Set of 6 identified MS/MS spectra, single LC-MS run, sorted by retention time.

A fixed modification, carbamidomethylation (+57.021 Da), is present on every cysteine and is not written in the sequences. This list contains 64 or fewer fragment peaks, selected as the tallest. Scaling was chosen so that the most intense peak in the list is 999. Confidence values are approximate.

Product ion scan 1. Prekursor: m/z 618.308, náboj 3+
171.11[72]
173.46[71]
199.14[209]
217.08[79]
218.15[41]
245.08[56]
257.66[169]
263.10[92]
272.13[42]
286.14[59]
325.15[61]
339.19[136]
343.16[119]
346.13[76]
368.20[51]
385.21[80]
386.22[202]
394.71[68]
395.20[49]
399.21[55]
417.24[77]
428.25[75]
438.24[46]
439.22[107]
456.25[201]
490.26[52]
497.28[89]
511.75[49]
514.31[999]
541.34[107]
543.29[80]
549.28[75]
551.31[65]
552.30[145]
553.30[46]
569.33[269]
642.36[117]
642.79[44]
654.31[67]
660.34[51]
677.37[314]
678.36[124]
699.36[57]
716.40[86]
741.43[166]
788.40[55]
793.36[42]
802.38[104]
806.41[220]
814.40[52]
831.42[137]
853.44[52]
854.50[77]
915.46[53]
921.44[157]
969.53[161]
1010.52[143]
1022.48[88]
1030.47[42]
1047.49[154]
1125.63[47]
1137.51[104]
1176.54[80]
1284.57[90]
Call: [Acetyl]-KGDIIFDTDEYPNRK (confidence 90%)
Mods: acetylation on the N-terminus
Molecular formula: C82H125N21O28
Intensity explained: 69%
Fragment assignments: b_1 (171.11), int. DT (217.08), int. DE (245.08), y_4²⁺ (257.66), int. FD (263.10), int. GDI (286.14), b_3-H2O (325.15), y_5²⁺ (339.19), b_3 (343.16), int. PNR (368.20), y_6-H2O²⁺ (394.71), y_6-NH3²⁺ (395.20), a_4 (428.25), b_4-H2O (438.24), b_4-NH3 (439.22), b_4 (456.25), y_4-NH3 (497.28), y_8²⁺ (511.75), y_4 (514.31), a_5 (541.34), b_5-H2O (551.31), b_5-NH3 (552.30), b_5 (569.33), y_10²⁺ (642.79), y_5-NH3 (660.34), y_5 (677.37), b_6-NH3 (699.36), b_6 (716.40), y_6-H2O (788.40), y_6 (806.41), b_7-NH3 (814.40), b_7 (831.42), b_8-NH3 (915.46), y_7 (921.44), y_8 (1022.48), b_9-NH3 (1030.47), b_9 (1047.49), y_9 (1137.51), b_10 (1176.54), y_10 (1284.57)

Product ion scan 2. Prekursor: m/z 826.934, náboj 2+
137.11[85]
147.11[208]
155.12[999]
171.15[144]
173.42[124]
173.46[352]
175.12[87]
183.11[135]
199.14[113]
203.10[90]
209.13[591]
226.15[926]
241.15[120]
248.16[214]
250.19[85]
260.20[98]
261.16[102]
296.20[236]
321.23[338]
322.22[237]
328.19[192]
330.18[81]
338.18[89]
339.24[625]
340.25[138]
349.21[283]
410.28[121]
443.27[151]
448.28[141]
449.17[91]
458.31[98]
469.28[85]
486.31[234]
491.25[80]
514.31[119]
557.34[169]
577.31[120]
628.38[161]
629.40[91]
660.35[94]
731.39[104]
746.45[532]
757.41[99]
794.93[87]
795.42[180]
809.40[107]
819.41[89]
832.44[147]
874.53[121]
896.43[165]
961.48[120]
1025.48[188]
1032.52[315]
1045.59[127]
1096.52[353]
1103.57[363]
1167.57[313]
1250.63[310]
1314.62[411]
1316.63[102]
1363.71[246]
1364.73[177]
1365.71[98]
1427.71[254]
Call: [Delta:H(2)C(2)]-AKLFAAETAM[Oxidation]EVTTK (confidence 85%); alternatively other (confidence 15%)
Mods: an acetaldehyde adduct on the N-terminus and oxidation on M10
Intensity explained: 58%
Fragment assignments: y_1 (147.11), int. TT (203.10), b_2-NH3 (209.13), b_2 (226.15), y_2 (248.16), int. LF (261.16), b_3-H2O (321.23), b_3-NH3 (322.22), b_3 (339.24), y_3 (349.21), y_4 (448.28), int. ETAM[Oxidation] (449.17), a_4 (458.31), b_4-NH3 (469.28), b_4 (486.31), b_5 (557.34), y_5 (577.31), b_6 (628.38), y_6-CH4SO (660.35), y_7-CH4SO (731.39), b_7 (757.41), y_8-CH4SO (832.44), y_8 (896.43), y_9-CH4SO (961.48), y_9 (1025.48), y_10-CH4SO (1032.52), y_10 (1096.52), y_11 (1167.57), y_12-CH4SO (1250.63), y_12 (1314.62), y_13-CH4SO (1363.71), y_13 (1427.71)

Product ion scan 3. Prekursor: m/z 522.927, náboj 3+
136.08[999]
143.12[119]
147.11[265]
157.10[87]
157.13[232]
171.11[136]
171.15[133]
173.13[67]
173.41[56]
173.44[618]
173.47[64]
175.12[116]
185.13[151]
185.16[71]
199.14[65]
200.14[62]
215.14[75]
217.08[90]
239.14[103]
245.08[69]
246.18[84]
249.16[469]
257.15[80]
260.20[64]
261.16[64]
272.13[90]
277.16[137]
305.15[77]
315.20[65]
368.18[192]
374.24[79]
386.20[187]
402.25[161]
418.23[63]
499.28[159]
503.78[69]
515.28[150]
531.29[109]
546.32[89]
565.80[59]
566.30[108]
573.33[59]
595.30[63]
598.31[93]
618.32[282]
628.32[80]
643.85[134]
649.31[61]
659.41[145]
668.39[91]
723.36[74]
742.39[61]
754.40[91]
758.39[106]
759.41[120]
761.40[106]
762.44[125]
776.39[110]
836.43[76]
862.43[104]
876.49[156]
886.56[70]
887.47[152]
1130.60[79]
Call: [Acetyl]-ITEIYEGTSEVQR (confidence 85%); alternatively other (confidence 15%)
Mods: acetylation on the N-terminus
Molecular formula: C67H107N17O26
Intensity explained: 30%
Fragment assignments: Imm-Y (136.08), y_1 (175.12), b_2-H2O (239.14), b_2 (257.15), b_3-H2O (368.18), b_3 (386.20), y_3 (402.25), b_4 (499.28), y_4 (531.29), y_5 (618.32), y_7-H2O (758.39), y_7 (776.39)

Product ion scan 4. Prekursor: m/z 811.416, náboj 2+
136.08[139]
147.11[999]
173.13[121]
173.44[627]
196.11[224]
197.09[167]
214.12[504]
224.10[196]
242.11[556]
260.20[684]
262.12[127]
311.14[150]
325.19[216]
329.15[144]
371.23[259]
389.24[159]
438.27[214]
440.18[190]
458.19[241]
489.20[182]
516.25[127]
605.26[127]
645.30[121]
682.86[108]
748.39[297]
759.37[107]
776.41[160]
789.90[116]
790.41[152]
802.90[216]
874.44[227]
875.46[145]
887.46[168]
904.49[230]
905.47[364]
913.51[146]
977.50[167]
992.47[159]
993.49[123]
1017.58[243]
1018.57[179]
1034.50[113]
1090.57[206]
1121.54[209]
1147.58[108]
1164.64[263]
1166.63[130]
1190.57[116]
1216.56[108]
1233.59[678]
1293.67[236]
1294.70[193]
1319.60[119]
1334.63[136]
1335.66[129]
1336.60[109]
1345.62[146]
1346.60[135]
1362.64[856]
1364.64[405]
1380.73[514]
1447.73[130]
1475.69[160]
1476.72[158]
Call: [Delta:H(2)C(2)]-NTSEFIRPFDEIK (confidence 90%)
Mods: an acetaldehyde adduct on the N-terminus
Intensity explained: 57%
Fragment assignments: y_1 (147.11), a_2 (214.12), b_2-H2O (224.10), b_2 (242.11), y_2 (260.20), b_3-H2O (311.14), b_3 (329.15), y_3-H2O (371.23), y_3 (389.24), b_4-H2O (440.18), b_4 (458.19), b_5 (605.26), y_6 (748.39), parent-NH3²⁺ (802.90), b_7 (874.44), y_7-NH3 (887.46), y_7 (904.49), y_8 (1017.58), y_9 (1164.64), b_10-NH3 (1216.56), b_10 (1233.59), y_10 (1293.67), b_11-NH3 (1345.62), b_11 (1362.64), y_11 (1380.73), a_12 (1447.73), b_12 (1475.69)

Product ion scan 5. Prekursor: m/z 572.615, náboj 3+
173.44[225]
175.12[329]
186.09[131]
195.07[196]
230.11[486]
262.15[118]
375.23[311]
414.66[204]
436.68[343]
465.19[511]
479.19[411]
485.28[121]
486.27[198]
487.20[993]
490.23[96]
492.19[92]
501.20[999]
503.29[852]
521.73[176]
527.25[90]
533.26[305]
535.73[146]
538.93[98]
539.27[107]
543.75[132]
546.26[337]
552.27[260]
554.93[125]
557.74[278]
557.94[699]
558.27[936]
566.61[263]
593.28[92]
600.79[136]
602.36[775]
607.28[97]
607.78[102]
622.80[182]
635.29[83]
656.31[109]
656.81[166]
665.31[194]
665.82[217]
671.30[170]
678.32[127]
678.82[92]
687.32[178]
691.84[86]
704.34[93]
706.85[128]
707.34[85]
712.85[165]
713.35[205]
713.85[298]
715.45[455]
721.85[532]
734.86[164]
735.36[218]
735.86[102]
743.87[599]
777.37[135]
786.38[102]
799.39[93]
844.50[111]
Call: TQLETFNELVQLSR with a calcium ion in place of two protons (+37.947 Da); the site is not settled (confidence 90%)
Fragment assignments: y_1 (175.12), b_2 (230.11), y_2 (262.15), y_3 (375.23), y_4-H2O (485.28), y_4-NH3 (486.27), y_8-NH3²⁺ (490.23), y_4 (503.29), y_13³⁺ (538.93), parent-H2O³⁺ (566.61), y_5 (602.36), y_10²⁺ (622.80), y_11-H2O²⁺ (678.32), y_11-NH3²⁺ (678.82), y_11²⁺ (687.32), y_6 (715.45), y_12-H2O²⁺ (734.86), y_12-NH3²⁺ (735.36), y_12²⁺ (743.87), y_13-NH3²⁺ (799.39)

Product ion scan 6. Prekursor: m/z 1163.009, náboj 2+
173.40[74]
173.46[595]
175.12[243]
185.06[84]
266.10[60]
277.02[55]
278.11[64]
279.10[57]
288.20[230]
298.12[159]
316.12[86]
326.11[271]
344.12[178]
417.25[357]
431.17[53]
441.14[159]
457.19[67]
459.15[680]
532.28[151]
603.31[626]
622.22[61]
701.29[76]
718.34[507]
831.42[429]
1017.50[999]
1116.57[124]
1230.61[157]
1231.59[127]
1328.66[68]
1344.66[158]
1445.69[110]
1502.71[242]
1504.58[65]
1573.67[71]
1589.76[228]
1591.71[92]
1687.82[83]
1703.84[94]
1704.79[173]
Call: [Acetyl]-DWDYNSGTNNVWLDADELR (confidence 85%); alternatively other (confidence 15%)
Mods: acetylation on the N-terminus
Molecular formula: C101H141N27O37
Intensity explained: 75%
Fragment assignments: y_1 (175.12), int. YN (278.11), int. DY (279.10), y_2 (288.20), a_2 (316.12), b_2-H2O (326.11), b_2 (344.12), y_3 (417.25), b_3-H2O (441.14), b_3 (459.15), y_4 (532.28), y_5 (603.31), b_4 (622.22), y_6 (718.34), y_7 (831.42), y_8 (1017.50), y_9 (1116.57), y_10 (1230.61), y_11 (1344.66), y_12 (1445.69), y_13 (1502.71), y_14 (1589.76)

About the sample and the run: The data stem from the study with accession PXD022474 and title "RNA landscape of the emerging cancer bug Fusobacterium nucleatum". The sample was taken from Fusobacterium nucleatum subsp. nucleatum ATCC 23726. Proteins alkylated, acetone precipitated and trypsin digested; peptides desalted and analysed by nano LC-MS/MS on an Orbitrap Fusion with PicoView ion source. Experimental condition: strain: ATCC 23726. Peptides were produced with trypsin as the protease. Tandem mass spectra were obtained on Orbitrap Fusion by means of HCD fragmentation.